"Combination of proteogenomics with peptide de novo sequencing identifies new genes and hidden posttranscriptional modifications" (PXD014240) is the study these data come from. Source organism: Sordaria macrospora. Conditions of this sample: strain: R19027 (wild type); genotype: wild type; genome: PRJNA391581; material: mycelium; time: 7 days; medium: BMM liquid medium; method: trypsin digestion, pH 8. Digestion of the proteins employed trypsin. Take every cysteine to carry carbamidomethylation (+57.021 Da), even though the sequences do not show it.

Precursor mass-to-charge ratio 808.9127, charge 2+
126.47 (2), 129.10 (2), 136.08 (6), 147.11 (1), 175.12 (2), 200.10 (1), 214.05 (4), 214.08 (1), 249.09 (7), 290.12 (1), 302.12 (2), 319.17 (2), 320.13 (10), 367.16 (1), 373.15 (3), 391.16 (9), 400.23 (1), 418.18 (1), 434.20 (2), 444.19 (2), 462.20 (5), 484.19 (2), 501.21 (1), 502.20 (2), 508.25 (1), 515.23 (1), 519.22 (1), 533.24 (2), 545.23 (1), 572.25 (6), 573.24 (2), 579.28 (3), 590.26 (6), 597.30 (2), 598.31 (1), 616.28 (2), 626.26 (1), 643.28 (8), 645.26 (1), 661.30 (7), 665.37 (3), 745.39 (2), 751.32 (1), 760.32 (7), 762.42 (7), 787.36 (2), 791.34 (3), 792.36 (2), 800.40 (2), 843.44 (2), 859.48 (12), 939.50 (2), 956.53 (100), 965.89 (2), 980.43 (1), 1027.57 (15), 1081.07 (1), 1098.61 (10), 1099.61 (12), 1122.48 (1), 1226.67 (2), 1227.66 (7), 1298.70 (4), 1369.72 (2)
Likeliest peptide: TM(+15.99)AAQAAPPPPPAPQR (very high, 99%)
Theoretical neutral mass: 1615.8141 Da | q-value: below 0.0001 | Organism: Sordaria macrospora | Neutral mass: 1615.811 Da
Peak labels: y1 = 175.12; AQ internal = 200.10; b2 = 249.09; M(+15.99)AA internal = 290.12; b3-H2O = 302.12; b3 = 320.13; b4-H2O = 373.15; b4 = 391.16; y3 = 400.23; b5-H2O = 501.21; b5-NH3 = 502.20; b5 = 519.22; b6-H2O = 572.25; b6 = 590.26; b7-CH4SO = 597.30; b7-H2O = 643.28; b7 = 661.30; y6 = 665.37; y7-NH3 = 745.39; y7 = 762.42; p-NH3 2+ = 800.40; y8 = 859.48; y9-NH3 = 939.50; y9 = 956.53; y10 = 1027.57; y11 = 1098.61; y11 M+1 = 1099.61; y12 = 1226.67
Probable second peptide in the scan: SSGYTPDGGYSETTTEYGHDGSR (3+, m/z 808.67): y3 = 319.17; y4 = 434.20; y7 = 791.34; y10 = 1122.48